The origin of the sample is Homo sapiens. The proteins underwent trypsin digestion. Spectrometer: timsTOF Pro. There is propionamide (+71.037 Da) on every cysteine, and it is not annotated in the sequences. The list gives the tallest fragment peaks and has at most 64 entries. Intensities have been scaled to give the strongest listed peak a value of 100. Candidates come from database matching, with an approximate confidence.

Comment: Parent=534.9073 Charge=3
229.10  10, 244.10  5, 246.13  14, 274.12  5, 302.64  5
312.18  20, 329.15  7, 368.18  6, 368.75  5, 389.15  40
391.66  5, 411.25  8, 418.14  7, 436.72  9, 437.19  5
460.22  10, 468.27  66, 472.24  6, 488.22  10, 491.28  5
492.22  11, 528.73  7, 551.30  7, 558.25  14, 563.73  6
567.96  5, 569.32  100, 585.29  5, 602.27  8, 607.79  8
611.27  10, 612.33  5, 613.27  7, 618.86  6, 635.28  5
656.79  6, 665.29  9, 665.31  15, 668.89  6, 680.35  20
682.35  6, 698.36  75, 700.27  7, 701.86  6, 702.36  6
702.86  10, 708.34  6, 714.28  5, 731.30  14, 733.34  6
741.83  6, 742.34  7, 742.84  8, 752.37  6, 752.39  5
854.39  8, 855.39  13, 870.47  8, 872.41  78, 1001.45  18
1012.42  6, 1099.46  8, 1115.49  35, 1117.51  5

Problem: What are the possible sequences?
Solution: CVDVNECETGVHR (prob. 99%)

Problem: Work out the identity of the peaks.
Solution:
569.32: y5
872.41: y7
698.36: y6
468.27: y4
389.15: b3
1115.49: y9
680.35: y6-H2O
312.18: y2
1001.45: y8
246.13: a2
558.25: y9++
731.30: b6
855.39: y7-NH3
492.22: y8-H2O++
488.22: b4
460.22: a4
665.29: y11++
607.79: y10++
854.39: y7-H2O
411.25: y3
602.27: b5
418.14: internal NEC
551.30: y5-H2O
656.79: y11-NH3++
714.28: b6-NH3
274.12: b2

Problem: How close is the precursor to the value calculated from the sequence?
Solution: The error is +4.6 ppm relative to the theoretical m/z of 534.9048.

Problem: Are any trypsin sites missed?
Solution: Missed cleavages: none.

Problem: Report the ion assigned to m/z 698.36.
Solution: Assignment for m/z 698.36: y6, i.e. the last 6 residues (ETGVHR), charge 1+.